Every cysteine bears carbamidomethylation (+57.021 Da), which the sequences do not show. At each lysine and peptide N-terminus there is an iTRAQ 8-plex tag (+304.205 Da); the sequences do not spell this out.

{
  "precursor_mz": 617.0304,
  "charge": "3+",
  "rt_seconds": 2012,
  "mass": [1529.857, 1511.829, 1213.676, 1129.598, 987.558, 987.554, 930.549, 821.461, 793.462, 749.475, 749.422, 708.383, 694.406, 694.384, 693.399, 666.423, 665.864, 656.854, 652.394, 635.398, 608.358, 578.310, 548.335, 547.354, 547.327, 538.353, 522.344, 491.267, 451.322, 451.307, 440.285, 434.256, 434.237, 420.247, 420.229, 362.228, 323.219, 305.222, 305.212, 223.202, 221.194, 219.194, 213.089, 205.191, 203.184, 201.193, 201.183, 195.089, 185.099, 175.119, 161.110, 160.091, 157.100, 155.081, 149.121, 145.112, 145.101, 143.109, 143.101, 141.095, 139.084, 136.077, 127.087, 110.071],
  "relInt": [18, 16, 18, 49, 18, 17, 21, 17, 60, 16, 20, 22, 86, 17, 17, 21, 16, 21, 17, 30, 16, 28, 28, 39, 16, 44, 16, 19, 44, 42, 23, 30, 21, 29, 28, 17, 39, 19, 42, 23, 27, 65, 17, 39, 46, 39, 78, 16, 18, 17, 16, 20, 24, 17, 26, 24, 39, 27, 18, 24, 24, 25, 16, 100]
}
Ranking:
  ELFVHGLPGSGK	confident, 98%
Calculated mass: 1848.0719 Da
Mass error: -1.4 ppm
Matched intensity: 24%
Bond coverage: 7 of 11
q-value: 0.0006
Protein: Schlafen family member 5 (SLFN5, A0ABI7ZX38)
Residues the ladder does not order: L2-F3, L7-P8, G9-G11
Annotation: 451.32 = y1, 652.39 = y4, 434.26 = b1, 694.41 = b3, 793.46 = b4, 930.55 = b5, 987.56 = b6, 666.42 = a3, 110.07 = H immonium, 305.21 = tag ion

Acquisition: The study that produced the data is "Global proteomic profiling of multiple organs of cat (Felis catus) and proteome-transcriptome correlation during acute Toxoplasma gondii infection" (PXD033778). Sample source (organism): Felis catus. Experimental condition: time: 7 days post-infection. The digesting enzyme was trypsin. These spectra were measured on TripleTOF 5600.